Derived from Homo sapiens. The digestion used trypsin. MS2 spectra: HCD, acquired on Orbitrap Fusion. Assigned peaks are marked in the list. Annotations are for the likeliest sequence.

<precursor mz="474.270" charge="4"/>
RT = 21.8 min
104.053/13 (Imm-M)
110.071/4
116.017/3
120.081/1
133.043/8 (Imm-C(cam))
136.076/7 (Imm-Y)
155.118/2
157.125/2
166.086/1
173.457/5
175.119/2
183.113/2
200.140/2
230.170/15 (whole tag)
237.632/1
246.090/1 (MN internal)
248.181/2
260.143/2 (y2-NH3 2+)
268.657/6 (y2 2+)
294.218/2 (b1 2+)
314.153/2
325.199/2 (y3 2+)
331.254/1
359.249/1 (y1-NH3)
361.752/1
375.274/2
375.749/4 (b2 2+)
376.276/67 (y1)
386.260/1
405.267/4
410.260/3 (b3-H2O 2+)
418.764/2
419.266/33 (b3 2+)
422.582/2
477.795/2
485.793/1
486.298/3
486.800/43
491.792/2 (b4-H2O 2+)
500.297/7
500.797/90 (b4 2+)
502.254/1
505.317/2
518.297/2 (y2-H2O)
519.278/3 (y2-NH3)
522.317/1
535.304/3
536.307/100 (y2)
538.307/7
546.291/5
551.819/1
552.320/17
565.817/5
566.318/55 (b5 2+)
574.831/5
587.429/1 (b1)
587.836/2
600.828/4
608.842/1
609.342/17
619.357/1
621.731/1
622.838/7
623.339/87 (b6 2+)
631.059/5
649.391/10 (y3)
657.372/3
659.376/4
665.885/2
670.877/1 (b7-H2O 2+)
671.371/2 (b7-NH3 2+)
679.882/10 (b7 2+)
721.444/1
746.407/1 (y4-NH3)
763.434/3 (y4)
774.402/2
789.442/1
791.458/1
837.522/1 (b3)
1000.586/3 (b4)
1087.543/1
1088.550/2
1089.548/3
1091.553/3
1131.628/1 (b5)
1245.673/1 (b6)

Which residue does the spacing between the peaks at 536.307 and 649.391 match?
With a residue mass of 113.084, leucine or isoleucine (L/I) matches the gap of 113.084.

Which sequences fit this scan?
[+229.1629]-K[+229.1629]YSYMNIC[+57.0215]K[+229.1629]
How sure: very high, 99%

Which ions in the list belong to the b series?
b1, b2, b3, b4, b5, b6 and b7.

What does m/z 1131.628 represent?
At m/z 1131.628 the ion is b5, which denotes the first 5 residues (KYSYM), charge 1+.

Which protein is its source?
Outer dense fiber protein 1 (ODF1, Q14990), residues 165 to 173.

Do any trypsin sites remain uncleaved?
Missed after K1; count 1.